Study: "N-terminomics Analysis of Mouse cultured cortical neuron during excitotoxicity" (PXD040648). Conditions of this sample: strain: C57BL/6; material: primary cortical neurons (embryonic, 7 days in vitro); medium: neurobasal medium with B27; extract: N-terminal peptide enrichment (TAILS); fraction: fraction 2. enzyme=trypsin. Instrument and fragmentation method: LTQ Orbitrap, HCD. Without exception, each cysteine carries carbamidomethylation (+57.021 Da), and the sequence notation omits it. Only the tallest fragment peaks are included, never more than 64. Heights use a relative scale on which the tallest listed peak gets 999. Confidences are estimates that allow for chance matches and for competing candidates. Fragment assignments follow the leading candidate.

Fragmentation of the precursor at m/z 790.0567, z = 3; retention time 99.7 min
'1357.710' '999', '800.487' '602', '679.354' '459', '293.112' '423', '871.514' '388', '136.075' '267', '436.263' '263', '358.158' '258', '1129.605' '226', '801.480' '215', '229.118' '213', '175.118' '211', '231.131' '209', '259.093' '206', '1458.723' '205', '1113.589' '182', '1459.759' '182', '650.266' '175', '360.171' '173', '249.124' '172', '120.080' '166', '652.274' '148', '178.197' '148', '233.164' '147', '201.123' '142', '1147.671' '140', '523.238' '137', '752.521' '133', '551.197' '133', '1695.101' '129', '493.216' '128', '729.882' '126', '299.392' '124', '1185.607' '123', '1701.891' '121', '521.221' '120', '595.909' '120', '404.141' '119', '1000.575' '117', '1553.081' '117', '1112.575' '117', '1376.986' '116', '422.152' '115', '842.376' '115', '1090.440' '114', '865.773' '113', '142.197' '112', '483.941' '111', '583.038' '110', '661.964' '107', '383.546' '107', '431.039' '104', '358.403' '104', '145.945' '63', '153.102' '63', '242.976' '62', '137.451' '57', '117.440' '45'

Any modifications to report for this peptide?
Yes, it has dimethylation on the N-terminus and dimethylation on K15.

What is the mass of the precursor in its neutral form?
2367.148 Da, which is the difference m/z − 1.00728 multiplied by 3.

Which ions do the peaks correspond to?
175.118 → y1
800.487 → y7
871.514 → y8
436.263 → y8^2+
1000.575 → y9
1129.605 → y10
1357.710 → y12
679.354 → y12^2+
1458.723 → y13
729.882 → y13^2+
229.118 → b2
358.158 → b3
521.221 → b4
650.266 → b5
1112.575 → y10-NH3
1701.891 → y15-NH3
201.123 → a2
259.093 → internal EE
293.112 → internal EY
551.197 → internal EEYE
120.080 → immonium F
136.075 → immonium Y

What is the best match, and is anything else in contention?
(me2)-AEEYEFLTPMEEAPK(me2)GMLAR (very likely, 90%)

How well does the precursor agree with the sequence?
Calculated m/z: 790.0570; error: -0.3 ppm.

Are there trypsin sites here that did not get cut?
Count: 0.

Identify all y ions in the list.
y1, y7, y8, y9, y10, y12 and y13.